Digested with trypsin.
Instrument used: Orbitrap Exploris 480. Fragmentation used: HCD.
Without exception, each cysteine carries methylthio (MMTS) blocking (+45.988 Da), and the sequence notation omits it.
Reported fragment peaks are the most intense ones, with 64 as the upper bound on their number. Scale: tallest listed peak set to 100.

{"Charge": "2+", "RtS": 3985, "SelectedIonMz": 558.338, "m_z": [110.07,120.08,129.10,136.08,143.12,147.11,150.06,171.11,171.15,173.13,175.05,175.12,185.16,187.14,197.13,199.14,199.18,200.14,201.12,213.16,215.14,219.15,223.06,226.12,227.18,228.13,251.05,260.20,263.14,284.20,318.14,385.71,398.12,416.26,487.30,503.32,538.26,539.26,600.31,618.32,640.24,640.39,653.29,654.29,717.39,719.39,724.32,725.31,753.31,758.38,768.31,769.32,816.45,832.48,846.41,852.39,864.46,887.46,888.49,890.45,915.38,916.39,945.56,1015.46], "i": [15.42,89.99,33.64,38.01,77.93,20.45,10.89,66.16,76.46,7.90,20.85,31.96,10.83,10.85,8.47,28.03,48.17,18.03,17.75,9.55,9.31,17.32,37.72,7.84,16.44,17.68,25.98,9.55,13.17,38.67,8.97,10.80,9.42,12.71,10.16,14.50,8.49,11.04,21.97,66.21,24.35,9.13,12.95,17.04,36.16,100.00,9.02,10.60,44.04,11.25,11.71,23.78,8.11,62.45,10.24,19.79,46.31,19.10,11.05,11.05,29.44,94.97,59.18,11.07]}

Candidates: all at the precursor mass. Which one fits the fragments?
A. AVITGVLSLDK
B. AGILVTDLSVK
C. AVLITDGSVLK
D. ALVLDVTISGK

Choice C (AVLITDGSVLK).

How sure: secure
Peak identities: y1-H2O = 129.10, a2 = 143.12, y1 = 147.11, b2 = 171.11, y2 = 260.20, b3 = 284.20, y5 = 503.32, y7 = 719.39, y8 = 832.48, y9 = 945.56